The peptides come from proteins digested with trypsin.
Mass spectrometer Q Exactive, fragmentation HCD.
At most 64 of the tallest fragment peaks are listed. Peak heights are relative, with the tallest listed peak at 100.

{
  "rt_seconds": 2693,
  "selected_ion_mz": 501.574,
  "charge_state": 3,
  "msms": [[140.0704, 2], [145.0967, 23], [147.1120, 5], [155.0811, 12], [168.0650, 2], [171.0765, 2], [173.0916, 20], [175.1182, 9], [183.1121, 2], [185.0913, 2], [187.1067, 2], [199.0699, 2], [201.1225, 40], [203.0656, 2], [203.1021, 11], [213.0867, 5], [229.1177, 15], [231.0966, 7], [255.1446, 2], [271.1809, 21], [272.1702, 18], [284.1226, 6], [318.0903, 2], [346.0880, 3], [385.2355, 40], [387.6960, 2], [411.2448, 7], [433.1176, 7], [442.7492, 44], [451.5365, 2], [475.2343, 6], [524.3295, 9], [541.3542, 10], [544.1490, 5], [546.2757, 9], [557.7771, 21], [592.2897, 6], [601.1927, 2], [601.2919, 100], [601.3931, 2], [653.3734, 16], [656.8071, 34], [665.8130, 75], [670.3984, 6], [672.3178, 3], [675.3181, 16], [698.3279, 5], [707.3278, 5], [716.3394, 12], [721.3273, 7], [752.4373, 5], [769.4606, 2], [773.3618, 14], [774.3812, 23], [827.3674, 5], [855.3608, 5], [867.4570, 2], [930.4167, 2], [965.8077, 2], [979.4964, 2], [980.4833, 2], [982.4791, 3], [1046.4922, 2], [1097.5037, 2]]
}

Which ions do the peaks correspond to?
175.1182 -> y1 +R; 272.1702 -> y2 +P; 541.3542 -> y4 +LR; 271.1809 -> y4++; 670.3984 -> y5 +E; 769.4606 -> y6 +V; 385.2355 -> y6++; 442.7492 -> y7++ +D; 557.7771 -> y9++ +DD; 601.2919 -> y10++ +S; 665.8130 -> y11++ +E; 716.3394 -> y12++ +T; 173.0916 -> b2 +AT; 255.1446 -> y2-NH3; 411.2448 -> y3-NH3; 524.3295 -> y4-NH3; 653.3734 -> y5-NH3; 752.4373 -> y6-NH3; 867.4570 -> y7-NH3; 592.2897 -> y10-H2O++; 656.8071 -> y11-H2O++; 707.3278 -> y12-H2O++; 155.0811 -> b2-H2O; 284.1226 -> b3-H2O; 145.0967 -> a2; 201.1225 -> internal VE-CO; 203.0656 -> internal SD; 203.1021 -> internal TE-CO; 213.0867 -> internal TE-H2O; 229.1177 -> internal VE; 231.0966 -> internal TE; 318.0903 -> internal SDD; 346.0880 -> internal DDD; 433.1176 -> internal SDDD

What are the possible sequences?
ATESDDDVELRPR, probability 99%

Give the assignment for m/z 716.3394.
Peak m/z 716.3394 -> y12++: the last 12 residues (TESDDDVELRPR), charge 2+.

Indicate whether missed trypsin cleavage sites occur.
No.

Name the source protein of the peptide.
Eukaryotic translation initiation factor 2-alpha kinase 3 (Eif2ak3, Q9Z1Z1), residues 84 to 96.